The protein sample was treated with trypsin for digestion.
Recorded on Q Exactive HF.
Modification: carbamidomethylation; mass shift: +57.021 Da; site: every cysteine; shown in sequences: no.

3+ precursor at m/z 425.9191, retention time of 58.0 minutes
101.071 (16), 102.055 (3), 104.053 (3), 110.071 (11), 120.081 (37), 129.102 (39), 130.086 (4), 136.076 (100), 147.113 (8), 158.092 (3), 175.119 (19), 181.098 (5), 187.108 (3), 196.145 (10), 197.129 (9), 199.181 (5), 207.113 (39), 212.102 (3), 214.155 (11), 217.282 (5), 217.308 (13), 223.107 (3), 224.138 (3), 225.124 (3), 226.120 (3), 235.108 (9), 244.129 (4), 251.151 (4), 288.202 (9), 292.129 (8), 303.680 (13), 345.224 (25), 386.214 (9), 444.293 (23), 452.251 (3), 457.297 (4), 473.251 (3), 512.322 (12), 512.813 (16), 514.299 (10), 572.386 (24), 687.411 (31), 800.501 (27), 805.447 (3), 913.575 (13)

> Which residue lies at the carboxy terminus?
Arginine (R)

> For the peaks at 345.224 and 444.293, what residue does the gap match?
They sit 99.069 apart, and that matches valine (V) (residue mass 99.068).

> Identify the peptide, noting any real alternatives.
AYQLLDKVGLR
Conf.: high

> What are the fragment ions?
101.071 = immonium Q; 136.076 = immonium Y; 158.092 = y1-NH3+; 175.119 = y1+; 207.113 = a2+; 235.108 = b2+; 244.129 = internal DK; 288.202 = y2+; 292.129 = internal YQ; 345.224 = y3+; 444.293 = y4+; 457.297 = y8++; 512.322 = y9-H2O++; 512.813 = y9-NH3++; 572.386 = y5+; 687.411 = y6+; 800.501 = y7+; 913.575 = y8+

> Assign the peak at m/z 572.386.
Assignment for m/z 572.386: y5+, i.e. the last 5 residues (KVGLR), charge 1+.

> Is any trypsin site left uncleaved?
Missed sites: 1, after K7.

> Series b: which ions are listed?
b2.